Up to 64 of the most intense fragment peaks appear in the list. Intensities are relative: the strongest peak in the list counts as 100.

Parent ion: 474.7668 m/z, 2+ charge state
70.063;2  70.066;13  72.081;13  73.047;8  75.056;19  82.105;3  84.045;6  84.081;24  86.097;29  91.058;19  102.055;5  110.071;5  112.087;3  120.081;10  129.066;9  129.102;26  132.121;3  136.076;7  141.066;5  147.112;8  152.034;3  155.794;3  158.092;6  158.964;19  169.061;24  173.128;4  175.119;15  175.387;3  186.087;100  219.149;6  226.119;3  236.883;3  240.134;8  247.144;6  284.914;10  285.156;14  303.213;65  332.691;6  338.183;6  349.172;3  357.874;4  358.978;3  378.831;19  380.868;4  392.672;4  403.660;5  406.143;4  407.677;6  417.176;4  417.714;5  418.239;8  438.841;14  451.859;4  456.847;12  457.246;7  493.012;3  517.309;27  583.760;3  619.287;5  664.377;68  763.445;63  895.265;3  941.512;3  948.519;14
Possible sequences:
1. GQVFVDKR | confident, 99%
Modified residues: none | Molecular formula: C42H69N13O12 | Calculated monoisotopic mass: 947.5189 Da | From protein: Uncharacterized protein (NVIE_000850, A0A060HF76) | Location: 42-49 | Observed mass: 947.519 Da | Stretches of unproven order: G1-Q2
Peak annotations:
* 72.081 = imm(V)
* 84.045 = imm(Q-NH3)
* 84.081 = imm(K-NH3)
* 112.087 = imm(R-NH3)
* 120.081 = imm(F)
* 158.092 = a2
* 169.061 = b2-NH3
* 175.119 = y1
* 186.087 = b2
* 219.149 = internal VF-CO
* 247.144 = internal VF
* 285.156 = b3
* 303.213 = y2
* 332.691 = y5++
* 418.239 = y3
* 517.309 = y4
* 664.377 = y5
* 763.445 = y6
* 948.519 = parent

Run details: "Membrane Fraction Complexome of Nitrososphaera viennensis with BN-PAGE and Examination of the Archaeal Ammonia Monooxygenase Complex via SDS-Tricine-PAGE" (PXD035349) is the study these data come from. The sample was sourced from Nitrososphaera viennensis EN76. The study characterises the membrane protein complexes of the ammonia-oxidizing archaeon Nitrososphaera viennensis to determine the subunit composition of the ammonia monooxygenase (AMO) complex. Membrane proteins from bioreactor-grown cells were separated by blue native PAGE, and gel bands were analysed by proteomics. The main AMO band was further resolved by SDS-Tricine-PAGE, and an AmoC band was digested with trypsin, chymotrypsin or GluC to distinguish AmoC homologs. The sample: strain: EN76; material: membrane fraction; medium: freshwater medium with ammonium chloride and pyruvate; setting: continuous bioreactor culture; extract: n-dodecyl-beta-D-maltoside solubilised membrane proteins, gel bands. Digestion of the proteins employed trypsin. The measurements were made on Q Exactive HF. Multiply charged fragments may be listed at their singly charged m/z, since the data were charge-deconvoluted.